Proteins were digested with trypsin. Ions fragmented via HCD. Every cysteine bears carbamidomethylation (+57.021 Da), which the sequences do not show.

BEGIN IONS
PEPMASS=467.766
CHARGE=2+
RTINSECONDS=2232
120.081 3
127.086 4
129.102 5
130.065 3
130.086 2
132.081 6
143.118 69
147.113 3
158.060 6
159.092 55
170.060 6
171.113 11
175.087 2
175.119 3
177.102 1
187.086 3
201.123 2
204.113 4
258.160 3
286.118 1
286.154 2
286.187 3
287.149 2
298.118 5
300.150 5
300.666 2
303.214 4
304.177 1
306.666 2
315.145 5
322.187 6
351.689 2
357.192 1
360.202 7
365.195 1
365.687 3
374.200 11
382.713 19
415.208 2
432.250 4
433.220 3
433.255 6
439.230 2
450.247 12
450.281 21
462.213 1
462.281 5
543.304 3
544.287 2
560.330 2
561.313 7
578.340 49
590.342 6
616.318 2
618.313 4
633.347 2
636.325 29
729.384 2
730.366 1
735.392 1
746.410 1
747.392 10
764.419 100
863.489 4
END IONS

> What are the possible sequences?
* AVWQFRK [99%]

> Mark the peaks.
y1 147.113, y2 303.214, y3 450.281, y4 578.340, y5 764.419, y5++ 382.713, y6 863.489, y6++ 432.250, b2 171.113, b3 357.192, y1-H2O 129.102, y1-NH3 130.086, y2-NH3 286.187, y3-NH3 433.255, y4-H2O 560.330, y4-NH3 561.313, y5-NH3 747.392, y5-NH3++ 374.200, a2 143.118, internal VW-CO 258.160, internal VW 286.154, internal WQ-CO 287.149, internal FR 304.177, internal WQ 315.145, internal WQF 462.213, internal WQFR 618.313, F immonium 120.081, W immonium 159.092

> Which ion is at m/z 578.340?
The peak at m/z 578.340 is y4: the last 4 residues (QFRK), charge 1+.

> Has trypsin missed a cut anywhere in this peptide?
Missed sites: 1, after R6.